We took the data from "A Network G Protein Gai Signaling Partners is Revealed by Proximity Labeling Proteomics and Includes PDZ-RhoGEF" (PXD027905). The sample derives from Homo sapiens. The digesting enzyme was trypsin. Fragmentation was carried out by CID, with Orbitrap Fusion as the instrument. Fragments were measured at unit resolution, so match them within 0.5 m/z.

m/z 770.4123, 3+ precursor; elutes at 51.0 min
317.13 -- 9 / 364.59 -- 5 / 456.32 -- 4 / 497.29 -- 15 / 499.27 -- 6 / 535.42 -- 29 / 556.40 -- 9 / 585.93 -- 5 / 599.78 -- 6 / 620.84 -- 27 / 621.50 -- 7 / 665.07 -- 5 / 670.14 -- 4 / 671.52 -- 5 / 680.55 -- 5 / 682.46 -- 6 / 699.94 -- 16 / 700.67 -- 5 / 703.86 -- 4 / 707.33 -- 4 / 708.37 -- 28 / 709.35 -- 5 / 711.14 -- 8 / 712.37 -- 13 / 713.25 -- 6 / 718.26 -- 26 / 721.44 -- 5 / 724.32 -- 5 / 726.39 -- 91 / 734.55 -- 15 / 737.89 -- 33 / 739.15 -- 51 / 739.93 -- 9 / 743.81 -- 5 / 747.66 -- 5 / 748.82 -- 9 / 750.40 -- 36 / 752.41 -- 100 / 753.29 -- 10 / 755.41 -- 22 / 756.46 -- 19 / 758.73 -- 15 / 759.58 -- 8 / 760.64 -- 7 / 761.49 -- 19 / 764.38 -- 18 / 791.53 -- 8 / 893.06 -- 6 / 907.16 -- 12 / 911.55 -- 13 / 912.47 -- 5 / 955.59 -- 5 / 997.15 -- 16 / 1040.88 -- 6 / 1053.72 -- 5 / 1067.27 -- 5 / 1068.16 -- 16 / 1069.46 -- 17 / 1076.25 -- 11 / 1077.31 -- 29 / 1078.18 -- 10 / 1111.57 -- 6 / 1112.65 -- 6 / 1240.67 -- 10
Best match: [TMT6plex]-SPGTRPEDEAEGK[TMT6plex]PPQR (99%)
Mods: a TMT 6/10/11-plex tag on the N-terminus and a TMT 6/10/11-plex tag on K13 | Formula: C92[13C]8H163N27[15N]2O33 | Explained intensity: 26% | Bond coverage: 8 of 16 | Protein: Sodium- and chloride-dependent taurine transporter (SLC6A6, P31641) | Observed mass: 2308.215 Da | Order not shown by the fragments: P2-R5, P6-D8, A10-E11, G12-K13, P15-Q16
Peak assignments: 317.13: b1 | 456.32: y6++ | 497.29: y4 | 535.42: b8++ | 556.40: y8++ | 599.78: b9++ | 620.84: y9++ | 699.94: b11++ | 764.38: parent-H2O+++ | 791.53: y12++ | 907.16: b13++ | 911.55: y6 | 912.47: y6 13C | 955.59: b14++ | 997.15: y16++ | 1068.16: b16++ | 1069.46: b8 | 1111.57: y8 | 1240.67: y9